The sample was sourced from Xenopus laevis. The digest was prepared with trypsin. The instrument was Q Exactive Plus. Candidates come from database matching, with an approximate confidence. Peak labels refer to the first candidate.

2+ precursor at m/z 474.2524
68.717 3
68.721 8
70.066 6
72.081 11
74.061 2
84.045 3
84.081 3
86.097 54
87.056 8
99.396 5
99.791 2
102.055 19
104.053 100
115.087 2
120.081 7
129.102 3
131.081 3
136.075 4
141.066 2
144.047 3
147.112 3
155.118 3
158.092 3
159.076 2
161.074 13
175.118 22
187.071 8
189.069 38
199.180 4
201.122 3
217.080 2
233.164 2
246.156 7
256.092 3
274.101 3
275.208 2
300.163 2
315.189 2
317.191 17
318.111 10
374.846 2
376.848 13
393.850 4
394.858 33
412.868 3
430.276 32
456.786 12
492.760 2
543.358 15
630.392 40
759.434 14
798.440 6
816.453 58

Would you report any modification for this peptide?
No modifications to list.

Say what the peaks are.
{"175.118": "y1", "246.156": "y2", "317.191": "y3", "430.276": "y4", "543.358": "y5", "630.392": "y6", "759.434": "y7", "816.453": "y8", "189.069": "b2", "318.111": "b3", "158.092": "y1-17", "300.163": "y3-17", "798.440": "y8-18", "161.074": "a2", "159.076": "int. GE-28", "187.071": "int. GE", "201.122": "int. SL", "217.080": "int. ES", "256.092": "int. GES-18", "274.101": "int. GES", "84.045": "Imm-E-18", "86.097": "Imm-L/I", "102.055": "Imm-E", "104.053": "Imm-M"}

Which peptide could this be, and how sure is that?
MGESLLAAR (firm, 99%)

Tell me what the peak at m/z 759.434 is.
At m/z 759.434 the ion is y7, which denotes the last 7 residues (ESLLAAR), charge 1+.

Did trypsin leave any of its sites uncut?
No site was missed.